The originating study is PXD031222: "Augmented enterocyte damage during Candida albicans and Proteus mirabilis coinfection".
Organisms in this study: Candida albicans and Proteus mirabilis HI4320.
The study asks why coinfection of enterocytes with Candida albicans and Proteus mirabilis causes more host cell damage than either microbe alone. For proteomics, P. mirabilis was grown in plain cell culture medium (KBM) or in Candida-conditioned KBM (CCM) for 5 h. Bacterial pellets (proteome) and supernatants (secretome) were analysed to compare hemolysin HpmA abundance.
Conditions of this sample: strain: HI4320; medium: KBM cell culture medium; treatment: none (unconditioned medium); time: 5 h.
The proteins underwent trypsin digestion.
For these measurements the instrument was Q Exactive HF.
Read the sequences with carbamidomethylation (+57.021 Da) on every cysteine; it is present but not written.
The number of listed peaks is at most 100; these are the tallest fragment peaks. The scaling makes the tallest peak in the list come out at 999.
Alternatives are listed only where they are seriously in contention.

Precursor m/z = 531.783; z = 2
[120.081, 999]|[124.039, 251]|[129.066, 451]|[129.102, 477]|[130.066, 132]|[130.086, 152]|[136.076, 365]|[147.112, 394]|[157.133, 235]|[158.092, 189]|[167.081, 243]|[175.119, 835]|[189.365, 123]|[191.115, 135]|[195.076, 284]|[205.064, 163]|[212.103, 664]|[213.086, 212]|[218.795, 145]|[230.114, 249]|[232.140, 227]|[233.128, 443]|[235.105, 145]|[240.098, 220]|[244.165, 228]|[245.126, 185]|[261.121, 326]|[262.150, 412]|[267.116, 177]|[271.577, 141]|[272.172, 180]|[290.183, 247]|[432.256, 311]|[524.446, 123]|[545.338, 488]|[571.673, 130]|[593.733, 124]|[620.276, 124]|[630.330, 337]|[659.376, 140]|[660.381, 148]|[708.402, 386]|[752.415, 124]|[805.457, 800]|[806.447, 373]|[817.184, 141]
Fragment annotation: Y immonium = 136.076, y(1)-NH3 = 158.092, y(1) = 175.119, a(2) = 230.114, y(2) = 232.140, b(2)-H2O = 240.098, y(4) = 432.256, y(5) = 545.338, y(6) = 708.402, y(7) = 805.457
Possible sequences:
1. QEPYISLGR 99%
PTMs: none
Bonds covered: 6 of 8
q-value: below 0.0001
From protein: tRNA 5-carboxymethoxyuridine methyltransferase (smtA, B4ET36)
Species: Proteus mirabilis
Observed mass: 1061.551 Da
Order taken from the database: Q1-E2, S6-L7